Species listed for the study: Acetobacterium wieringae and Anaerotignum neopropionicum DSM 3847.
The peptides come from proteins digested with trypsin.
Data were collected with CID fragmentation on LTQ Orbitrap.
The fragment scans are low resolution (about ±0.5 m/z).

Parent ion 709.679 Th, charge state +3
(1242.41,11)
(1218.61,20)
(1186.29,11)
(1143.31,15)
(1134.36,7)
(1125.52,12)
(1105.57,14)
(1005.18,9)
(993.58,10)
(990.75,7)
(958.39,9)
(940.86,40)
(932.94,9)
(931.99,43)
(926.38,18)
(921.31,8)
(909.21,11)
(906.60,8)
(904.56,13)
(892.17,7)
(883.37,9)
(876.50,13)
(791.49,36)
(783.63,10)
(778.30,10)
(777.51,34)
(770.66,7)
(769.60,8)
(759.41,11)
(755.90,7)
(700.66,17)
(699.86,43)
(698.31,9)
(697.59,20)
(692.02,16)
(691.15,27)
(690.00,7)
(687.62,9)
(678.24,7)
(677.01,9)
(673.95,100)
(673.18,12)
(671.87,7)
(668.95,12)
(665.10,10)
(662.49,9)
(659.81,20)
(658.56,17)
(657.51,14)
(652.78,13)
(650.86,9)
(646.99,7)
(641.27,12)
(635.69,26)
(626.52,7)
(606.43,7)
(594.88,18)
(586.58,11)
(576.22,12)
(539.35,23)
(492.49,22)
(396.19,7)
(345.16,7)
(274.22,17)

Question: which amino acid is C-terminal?
Lysine (K).

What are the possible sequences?
VFDDVNTTLESDPAELSFK, probability 99%

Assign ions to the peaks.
{"791.49": "y7", "906.60": "y8", "993.58": "y9", "883.37": "y16²⁺", "940.86": "y17²⁺", "576.22": "b5", "892.17": "b8", "1134.36": "b10", "606.43": "y5-NH3", "931.99": "y17-H2O²⁺", "659.81": "b12-H2O²⁺ or y12-H2O²⁺", "668.95": "y12²⁺ or b12²⁺"}